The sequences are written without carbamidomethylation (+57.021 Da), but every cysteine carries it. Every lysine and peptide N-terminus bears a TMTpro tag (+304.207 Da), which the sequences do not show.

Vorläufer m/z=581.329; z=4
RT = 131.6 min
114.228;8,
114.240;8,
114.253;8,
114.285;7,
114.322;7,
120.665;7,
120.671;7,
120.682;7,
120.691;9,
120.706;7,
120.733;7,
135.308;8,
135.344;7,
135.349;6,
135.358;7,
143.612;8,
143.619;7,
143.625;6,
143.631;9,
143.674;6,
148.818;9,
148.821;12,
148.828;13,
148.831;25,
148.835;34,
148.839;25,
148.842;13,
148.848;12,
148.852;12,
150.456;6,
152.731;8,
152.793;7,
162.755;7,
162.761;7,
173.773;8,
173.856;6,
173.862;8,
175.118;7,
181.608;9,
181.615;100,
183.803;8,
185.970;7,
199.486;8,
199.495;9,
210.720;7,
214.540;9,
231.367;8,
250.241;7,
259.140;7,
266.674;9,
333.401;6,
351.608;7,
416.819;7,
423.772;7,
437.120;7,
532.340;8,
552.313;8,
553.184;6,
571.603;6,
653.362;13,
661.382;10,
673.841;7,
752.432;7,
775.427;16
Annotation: y1+ (175.118), y2-NH3+ (259.140), b2+ (532.340), y4+ (552.313), y5+ (653.362), b3+ (661.382), y6+ (752.432), b4+ (775.427)
Peptide call: VQENLLANGVDLVTYITR
Certainty: strong, 90%
Also possible: none found
Share of listed intensity explained: 11% | Backbone bonds with an ion: 7 of 17 | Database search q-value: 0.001 | From protein: V-type proton ATPase subunit C 1 (ATP6V1C1, P21283) | Position in protein: 87-104 | Order taken from the database: V1-Q2, L5-L12, Y15-T17

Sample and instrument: The sample comes from Homo sapiens. Experimental condition: strain: RPE1; material: cells; tmt mix: wild type and Cdh1 mutant, barasertib and untreated. Digestion of the proteins employed trypsin. MS/MS on Orbitrap Eclipse, fragmentation by HCD.